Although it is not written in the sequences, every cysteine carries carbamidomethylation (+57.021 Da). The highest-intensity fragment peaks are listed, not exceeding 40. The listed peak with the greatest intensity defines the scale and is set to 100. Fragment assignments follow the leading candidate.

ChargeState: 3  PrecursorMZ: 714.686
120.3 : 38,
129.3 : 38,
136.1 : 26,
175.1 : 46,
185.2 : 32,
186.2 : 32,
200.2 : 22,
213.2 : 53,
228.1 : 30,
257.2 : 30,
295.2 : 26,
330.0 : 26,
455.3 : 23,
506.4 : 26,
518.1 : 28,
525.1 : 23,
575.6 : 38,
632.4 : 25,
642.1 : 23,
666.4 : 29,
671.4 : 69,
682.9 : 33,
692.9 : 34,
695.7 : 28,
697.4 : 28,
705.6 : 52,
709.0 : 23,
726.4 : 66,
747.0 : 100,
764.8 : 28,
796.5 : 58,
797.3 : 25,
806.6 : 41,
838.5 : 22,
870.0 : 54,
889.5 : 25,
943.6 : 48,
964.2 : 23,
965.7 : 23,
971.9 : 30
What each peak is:
175.1 y1
726.4 y7
889.5 y8
575.6 y10++
682.9 y12++
747.0 y14++
796.5 y15++
870.0 y16++
943.6 y17++
257.2 b3
129.3 b2 or b3++
632.4 y11++ or b6-H2O
120.3 immonium F
136.1 immonium Y
Peptide call: AGQFFVGATLNM(ox)YPGPKGDR (very strong, 99%)
Monoisotopic mass: 2141.0364 Da
Backbone bonds with an ion: 9 of 19

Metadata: This sample is of Methylorubrum extorquens PA1 origin. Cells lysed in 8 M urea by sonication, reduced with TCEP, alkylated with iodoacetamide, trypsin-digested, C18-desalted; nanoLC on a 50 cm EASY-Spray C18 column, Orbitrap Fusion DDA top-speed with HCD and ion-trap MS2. Experimental condition: strain: PA1; material: bacterial cells. Proteolytic enzyme: trypsin. Instrument = Orbitrap Fusion; fragmentation = HCD. Fragment masses are of low resolution, good to about 0.5 m/z.